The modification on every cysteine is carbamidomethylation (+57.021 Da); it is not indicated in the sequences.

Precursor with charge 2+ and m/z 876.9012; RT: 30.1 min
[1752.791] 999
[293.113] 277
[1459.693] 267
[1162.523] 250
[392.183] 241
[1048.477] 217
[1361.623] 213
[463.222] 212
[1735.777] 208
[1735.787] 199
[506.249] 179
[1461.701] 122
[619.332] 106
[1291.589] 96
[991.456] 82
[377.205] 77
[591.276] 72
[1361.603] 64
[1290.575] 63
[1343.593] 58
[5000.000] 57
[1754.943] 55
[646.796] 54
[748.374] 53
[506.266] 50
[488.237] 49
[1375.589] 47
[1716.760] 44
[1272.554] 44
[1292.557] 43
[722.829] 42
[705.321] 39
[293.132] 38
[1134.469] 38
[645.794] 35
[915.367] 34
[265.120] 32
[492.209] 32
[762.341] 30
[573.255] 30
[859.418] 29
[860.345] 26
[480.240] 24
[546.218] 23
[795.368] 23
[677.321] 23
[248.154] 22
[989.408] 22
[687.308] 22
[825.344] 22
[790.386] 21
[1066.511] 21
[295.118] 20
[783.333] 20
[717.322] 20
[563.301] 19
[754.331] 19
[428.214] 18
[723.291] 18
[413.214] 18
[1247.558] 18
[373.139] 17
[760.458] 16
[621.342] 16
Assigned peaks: prec at 1752.791, b(2) at 293.113, y(10) at 1162.523, b(3) at 392.183, y(9) at 1048.477, y(12) at 1361.623, b(4) at 463.222, y(4) at 506.249, y(5) at 619.332, y(11) M+1 at 1291.589, y(8) at 991.456, y(3) at 377.205, b(5) at 591.276, y(11) at 1290.575, y(12)-H2O at 1343.593, y(6) at 748.374, y(4)-H2O at 488.237, y(11)-H2O at 1272.554, b(6) at 705.321, b(10) at 1134.469, y(11)^2+ at 645.794, a(2) at 265.120, b(7) at 762.341, y(10)-NH3^2+ at 573.255, y(7)-NH3 at 859.418, b(8)-NH3 at 860.345, y(14)^2+ at 795.368, a(6) at 677.321, b(6)-H2O at 687.308, int. EVAQ at 428.214, int. VAQN at 413.214, b(11) at 1247.558, int. DQE at 373.139
Shortlist: {"YEVAQNGDQEIEETK": 0.99}
Modifications: none; Molecular formula: C73H113N19O31; Explained intensity: 69%; Bonds covered: 11 of 14

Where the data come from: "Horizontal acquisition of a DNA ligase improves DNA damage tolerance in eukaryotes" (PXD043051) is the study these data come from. The specimen is from Adineta vaga. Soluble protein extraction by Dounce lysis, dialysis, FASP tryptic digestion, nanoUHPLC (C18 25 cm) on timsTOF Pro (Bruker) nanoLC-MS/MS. Sample conditions: material: whole animal soluble protein extract. The peptides result from digestion with trypsin. Instrument | timsTOF Pro.